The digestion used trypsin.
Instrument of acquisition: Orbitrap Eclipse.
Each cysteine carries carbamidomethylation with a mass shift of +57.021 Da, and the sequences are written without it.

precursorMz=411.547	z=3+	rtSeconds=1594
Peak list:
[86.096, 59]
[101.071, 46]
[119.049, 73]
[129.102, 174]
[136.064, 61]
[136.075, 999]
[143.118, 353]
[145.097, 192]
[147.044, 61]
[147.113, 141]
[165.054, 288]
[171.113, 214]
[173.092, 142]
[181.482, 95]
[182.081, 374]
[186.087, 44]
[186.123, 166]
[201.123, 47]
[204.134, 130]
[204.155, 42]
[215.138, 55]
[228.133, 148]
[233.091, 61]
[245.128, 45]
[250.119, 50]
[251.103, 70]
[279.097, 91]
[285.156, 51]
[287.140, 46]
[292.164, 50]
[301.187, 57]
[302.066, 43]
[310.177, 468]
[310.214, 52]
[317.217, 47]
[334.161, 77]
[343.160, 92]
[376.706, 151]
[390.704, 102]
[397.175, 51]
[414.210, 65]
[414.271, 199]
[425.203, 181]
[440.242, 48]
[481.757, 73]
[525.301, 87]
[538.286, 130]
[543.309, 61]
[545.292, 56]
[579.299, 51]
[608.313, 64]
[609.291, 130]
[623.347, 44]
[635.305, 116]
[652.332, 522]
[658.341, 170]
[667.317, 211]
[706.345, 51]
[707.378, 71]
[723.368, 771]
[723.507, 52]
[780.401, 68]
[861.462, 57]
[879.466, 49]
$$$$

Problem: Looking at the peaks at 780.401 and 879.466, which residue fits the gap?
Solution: The gap equals 99.065 and corresponds to valine (V), which has a residue mass of 99.068.

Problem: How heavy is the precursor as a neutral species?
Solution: In daltons, 1231.619, from (m/z − 1.00728) × 3.

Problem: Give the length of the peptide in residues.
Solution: A total of 11 residues.

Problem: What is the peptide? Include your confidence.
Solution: TANKDHLVTAY (high, 99%)

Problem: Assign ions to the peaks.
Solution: 136.075 Y immonium, 182.081 y1, 667.317 b6, 145.097 a2, 173.092 b2, 390.704 b7²⁺, 334.161 b6²⁺, 481.757 b9-H2O²⁺, 780.401 b7, 86.096 L/I immonium, 861.462 b8-H2O, 879.466 b8, 440.242 b8²⁺, 287.140 b3

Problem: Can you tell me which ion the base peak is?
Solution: The peak at m/z 136.075 belongs to Y immonium, i.e. the immonium ion of tyrosine.